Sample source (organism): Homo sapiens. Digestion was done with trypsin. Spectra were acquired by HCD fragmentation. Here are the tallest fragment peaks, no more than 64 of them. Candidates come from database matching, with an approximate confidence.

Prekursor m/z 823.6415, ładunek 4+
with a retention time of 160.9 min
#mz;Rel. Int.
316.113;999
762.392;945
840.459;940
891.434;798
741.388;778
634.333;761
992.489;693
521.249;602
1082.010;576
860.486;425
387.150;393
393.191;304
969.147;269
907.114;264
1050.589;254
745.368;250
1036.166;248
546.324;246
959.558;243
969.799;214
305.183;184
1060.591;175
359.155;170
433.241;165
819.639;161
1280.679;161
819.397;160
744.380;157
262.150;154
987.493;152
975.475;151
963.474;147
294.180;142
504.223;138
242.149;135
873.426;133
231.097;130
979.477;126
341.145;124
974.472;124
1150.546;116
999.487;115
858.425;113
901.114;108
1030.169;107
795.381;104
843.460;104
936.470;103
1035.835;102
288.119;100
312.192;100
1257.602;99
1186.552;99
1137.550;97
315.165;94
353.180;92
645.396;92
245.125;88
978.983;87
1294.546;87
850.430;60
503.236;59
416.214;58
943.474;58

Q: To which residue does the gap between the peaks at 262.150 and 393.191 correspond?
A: The separation is 131.041, consistent with methionine (M) at residue mass 131.040.

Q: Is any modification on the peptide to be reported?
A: No, there is none to report.

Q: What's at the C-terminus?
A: R, arginine.

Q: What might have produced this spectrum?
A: DAEAWFTSRTEELNREVAGHTEQLQMSR, firm, 99%

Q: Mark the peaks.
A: internal TE = 231.097, internal QL = 242.149, y2-NH3 = 245.125, y2 = 262.150, a3 = 288.119, b3 = 316.113, a4 = 359.155, b4 = 387.150, y3 = 393.191, y4-H2O = 503.236, y4-NH3 = 504.223, y4 = 521.249, y5 = 634.333, y6-H2O = 744.380, y6-NH3 = 745.368, y6 = 762.392, prec-NH3⁴⁺ = 819.397, y7-H2O = 873.426, y7 = 891.434, y23³⁺ = 907.114, y24³⁺ = 969.147, y8-H2O = 974.472, y8-H2O isotope = 975.475, y8 = 992.489, y17²⁺ = 999.487, y26³⁺ = 1035.835, y26³⁺ isotope = 1036.166, b19²⁺ = 1082.010, b20²⁺ = 1150.546, y10 = 1186.552, y11 = 1257.602, b11 = 1294.546

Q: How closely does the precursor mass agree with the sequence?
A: Theoretical m/z = 823.6416, thus error = -0.2 ppm.

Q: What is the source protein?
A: Keratin, type I cytoskeletal 19 (KRT19, P08727), residues 266 to 293.

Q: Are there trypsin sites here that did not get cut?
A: Yes, 2; the enzyme did not cut after R9 and R15.

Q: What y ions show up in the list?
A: y2, y3, y4, y5, y6, y7, y8, y10, y11, y17, y23, y24 and y26.